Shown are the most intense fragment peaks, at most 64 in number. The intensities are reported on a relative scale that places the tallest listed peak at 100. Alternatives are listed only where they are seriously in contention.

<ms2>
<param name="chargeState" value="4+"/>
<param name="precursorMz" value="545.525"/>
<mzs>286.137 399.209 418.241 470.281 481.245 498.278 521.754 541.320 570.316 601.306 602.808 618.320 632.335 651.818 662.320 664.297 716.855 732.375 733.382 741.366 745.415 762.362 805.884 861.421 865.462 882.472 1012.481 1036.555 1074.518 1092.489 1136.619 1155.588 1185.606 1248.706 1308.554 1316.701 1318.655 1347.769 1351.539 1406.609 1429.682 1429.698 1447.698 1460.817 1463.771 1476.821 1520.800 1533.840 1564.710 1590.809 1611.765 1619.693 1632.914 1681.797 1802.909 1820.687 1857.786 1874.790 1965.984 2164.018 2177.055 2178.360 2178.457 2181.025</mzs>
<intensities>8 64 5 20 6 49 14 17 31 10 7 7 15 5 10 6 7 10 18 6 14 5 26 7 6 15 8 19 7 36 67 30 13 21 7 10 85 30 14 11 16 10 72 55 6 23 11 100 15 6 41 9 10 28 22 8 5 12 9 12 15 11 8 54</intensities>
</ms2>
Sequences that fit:
* RQNVAYEYLC[+57.0215]HLEEAKR 99%
Molecular formula: C94H147N29O29S; Intensity explained: 36%; Backbone bonds with an ion: 10 of 16; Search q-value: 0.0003; Species: Homo sapiens
Peak annotations: 1318.66 (y(10)), 1447.70 (y(11)), 399.21 (b(3)), 498.28 (b(4)), 1155.59 (y(9)), 1681.80 (y(13)), 805.88 (y(12)^2), 470.28 (a(4)), 1429.68 (y(11)-18), 882.47 (y(7)), 632.34 (y(5)), 745.42 (y(6)), 521.75 (y(8)^2), 732.38 (b(6)), 861.42 (b(7))

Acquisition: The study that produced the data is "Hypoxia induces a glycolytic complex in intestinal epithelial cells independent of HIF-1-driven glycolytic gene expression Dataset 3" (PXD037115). organism=Homo sapiens. The study asks how hypoxia promotes glycolysis beyond HIF-1-driven transcription of glycolytic enzymes. Rate-limiting glycolytic enzymes were immunoprecipitated from Caco-2 intestinal epithelial cells kept in normoxia or hypoxia (1% O2), and their interactomes were analysed by mass spectrometry. Recorded for this sample: strain: Caco-2; material: cells. Digestion of the proteins employed trypsin. Recorded on Q Exactive. Where isotope peaks gave a fragment's charge, it was converted to its singly charged m/z.